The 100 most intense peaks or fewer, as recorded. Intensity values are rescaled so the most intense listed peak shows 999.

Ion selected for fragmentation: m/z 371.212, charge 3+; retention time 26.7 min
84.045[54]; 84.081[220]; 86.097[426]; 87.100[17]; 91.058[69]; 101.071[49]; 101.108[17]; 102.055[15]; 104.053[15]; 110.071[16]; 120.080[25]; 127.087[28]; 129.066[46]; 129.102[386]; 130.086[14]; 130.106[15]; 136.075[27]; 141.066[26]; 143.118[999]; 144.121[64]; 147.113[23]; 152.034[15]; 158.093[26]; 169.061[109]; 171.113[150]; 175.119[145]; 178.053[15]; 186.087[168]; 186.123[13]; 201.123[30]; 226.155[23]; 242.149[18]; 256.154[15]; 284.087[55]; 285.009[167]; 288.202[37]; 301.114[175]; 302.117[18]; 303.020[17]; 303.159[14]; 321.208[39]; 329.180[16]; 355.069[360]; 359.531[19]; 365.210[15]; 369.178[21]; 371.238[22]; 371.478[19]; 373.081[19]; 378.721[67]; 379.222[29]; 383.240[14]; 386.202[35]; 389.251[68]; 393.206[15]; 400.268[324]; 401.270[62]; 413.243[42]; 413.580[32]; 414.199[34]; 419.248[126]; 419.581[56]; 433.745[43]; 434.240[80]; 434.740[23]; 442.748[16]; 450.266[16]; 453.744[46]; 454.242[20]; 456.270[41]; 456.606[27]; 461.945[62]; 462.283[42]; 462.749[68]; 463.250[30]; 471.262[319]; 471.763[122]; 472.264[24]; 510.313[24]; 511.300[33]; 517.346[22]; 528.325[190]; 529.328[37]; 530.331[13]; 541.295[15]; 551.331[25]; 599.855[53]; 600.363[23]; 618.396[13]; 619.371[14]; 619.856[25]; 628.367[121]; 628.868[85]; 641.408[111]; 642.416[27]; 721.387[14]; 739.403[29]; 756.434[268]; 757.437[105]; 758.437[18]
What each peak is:
175.119 y1
400.268 y3
528.325 y4
641.408 y5
321.208 y5²⁺
756.434 y6
378.721 y6²⁺
442.748 y7²⁺
471.262 y8²⁺
171.113 b2
158.093 y1-NH3
383.240 y3-NH3
510.313 y4-H2O
511.300 y4-NH3
256.154 y4-NH3²⁺
739.403 y6-NH3
433.745 y7-H2O²⁺
434.240 y7-NH3²⁺
462.749 y8-NH3²⁺
143.118 a2
365.210 prec-H2O³⁺
186.087 internal-GQ
226.155 internal-PK
242.149 internal-IQ
301.114 internal-GQD
414.199 internal-IGQD
84.045 imm Q-NH3
84.081 imm K-NH3
86.097 imm L/I
101.071 imm Q
101.108 imm K
87.100 imm L/I 13C
144.121 a2 13C
302.117 internal-GQD 13C
379.222 y6²⁺ 13C
401.270 y3 13C
434.740 y7-NH3²⁺ 13C
463.250 y8-NH3²⁺ 13C
471.763 y8²⁺ 13C
472.264 y8²⁺ 13C2
529.328 y4 13C
530.331 y4 13C2
642.416 y5 13C
757.437 y6 13C
758.437 y6 13C2
Possible peptides:
1) GIGQDIQPKR (99%)
PTMs: none; Intensity explained: 64%; Bonds covered: 7 of 9; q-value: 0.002; Source protein: Large ribosomal subunit protein eL8 (RPL7A, P62424); Observed mass: 1110.614 Da; Residues whose order the peaks leave open: G1-I2, P8-K9

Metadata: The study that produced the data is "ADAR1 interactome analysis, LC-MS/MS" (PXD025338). The sample material stems from Homo sapiens. Sample details: strain: HEK-293T; material: cells. Digestion protease: trypsin. Acquired on Q Exactive with HCD.